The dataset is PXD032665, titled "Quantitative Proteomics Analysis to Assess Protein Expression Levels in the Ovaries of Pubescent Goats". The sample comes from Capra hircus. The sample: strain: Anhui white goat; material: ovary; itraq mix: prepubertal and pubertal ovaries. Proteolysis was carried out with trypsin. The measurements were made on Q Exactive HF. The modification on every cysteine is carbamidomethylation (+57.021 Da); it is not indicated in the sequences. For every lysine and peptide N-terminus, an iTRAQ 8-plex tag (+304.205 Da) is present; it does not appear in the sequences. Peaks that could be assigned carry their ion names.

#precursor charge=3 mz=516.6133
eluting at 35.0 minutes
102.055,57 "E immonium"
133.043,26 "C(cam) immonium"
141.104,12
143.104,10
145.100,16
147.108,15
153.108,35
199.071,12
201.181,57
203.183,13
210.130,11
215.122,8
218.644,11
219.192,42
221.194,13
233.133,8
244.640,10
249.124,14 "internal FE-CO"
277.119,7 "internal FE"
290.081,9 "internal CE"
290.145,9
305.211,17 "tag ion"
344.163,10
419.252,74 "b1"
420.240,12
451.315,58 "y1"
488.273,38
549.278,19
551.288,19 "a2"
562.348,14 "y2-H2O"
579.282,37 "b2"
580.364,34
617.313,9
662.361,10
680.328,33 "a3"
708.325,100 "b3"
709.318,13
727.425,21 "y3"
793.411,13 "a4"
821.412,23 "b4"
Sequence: NCELFEK (almost certain)
PTMs: only the fixed ones
Chemical formula: C54[13C]14H110N16[15N]2O20S
Intensity explained: 55%
Bond coverage: 5 of 6
Neutral mass: 1546.818 Da
Residues whose order the peaks leave open: F5-E6